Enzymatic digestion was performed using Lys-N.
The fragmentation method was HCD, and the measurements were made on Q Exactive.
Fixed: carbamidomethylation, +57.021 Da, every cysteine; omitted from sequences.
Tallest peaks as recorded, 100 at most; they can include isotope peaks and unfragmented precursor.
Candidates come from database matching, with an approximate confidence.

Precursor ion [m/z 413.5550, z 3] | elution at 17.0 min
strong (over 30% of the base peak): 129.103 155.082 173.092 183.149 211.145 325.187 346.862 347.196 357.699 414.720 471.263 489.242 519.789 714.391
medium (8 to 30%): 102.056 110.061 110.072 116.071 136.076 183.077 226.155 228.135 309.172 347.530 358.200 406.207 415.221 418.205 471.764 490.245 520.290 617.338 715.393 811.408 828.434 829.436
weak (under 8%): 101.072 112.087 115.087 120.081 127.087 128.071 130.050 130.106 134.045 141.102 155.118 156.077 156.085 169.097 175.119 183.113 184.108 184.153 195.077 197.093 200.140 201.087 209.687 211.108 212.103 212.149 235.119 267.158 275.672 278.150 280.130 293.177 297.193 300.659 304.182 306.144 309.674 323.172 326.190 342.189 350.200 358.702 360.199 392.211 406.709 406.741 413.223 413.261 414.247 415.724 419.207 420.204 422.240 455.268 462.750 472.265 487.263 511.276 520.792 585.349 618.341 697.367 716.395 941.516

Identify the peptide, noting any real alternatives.
EAPLNPKANRE
Estimated confidence: 0.99
Other possibilities: -

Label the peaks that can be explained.
418.205 -> y3, 489.242 -> y4, 617.338 -> y5, 309.172 -> y5++, 714.391 -> y6, 357.699 -> y6++, 828.434 -> y7, 941.516 -> y8, 471.263 -> y8++, 519.789 -> y9++, 346.862 -> y9+++, 201.087 -> b2, 130.050 -> y1-H2O, 300.659 -> y5-NH3++, 697.367 -> y6-NH3, 811.408 -> y7-NH3, 406.207 -> y7-NH3++, 462.750 -> y8-NH3++, 511.276 -> y9-NH3++, 183.077 -> b2-H2O, 280.130 -> b3-H2O, 102.056 -> a1, 173.092 -> a2, 141.102 -> AP-CO internal, 169.097 -> AP internal, 183.149 -> PL-CO internal, 184.108 -> NP-CO internal, 200.140 -> KA internal, 211.145 -> PL internal, 212.103 -> NP internal, 226.155 -> PK internal, 228.135 -> LN internal, 297.193 -> PKA internal, 325.187 -> PLN internal, 342.189 -> ANR internal, 422.240 -> PLNP internal, 112.087 -> immonium R-NH3, 184.153 -> PL-CO internal M+1, 212.149 -> PL internal M+1, 309.674 -> y5++ M+1, 326.190 -> PLN internal M+1, 347.196 -> y9+++ M+1, 347.530 -> y9+++ M+2, 358.200 -> y6++ M+1, 358.702 -> y6++ M+2, 406.709 -> y7-NH3++ M+1, 419.207 -> y3 M+1, 471.764 -> y8++ M+1, 472.265 -> y8++ M+2, 490.245 -> y4 M+1, 520.290 -> y9++ M+1, 520.792 -> y9++ M+2, 618.341 -> y5 M+1, 715.393 -> y6 M+1, 716.395 -> y6 M+2, 829.436 -> y7 M+1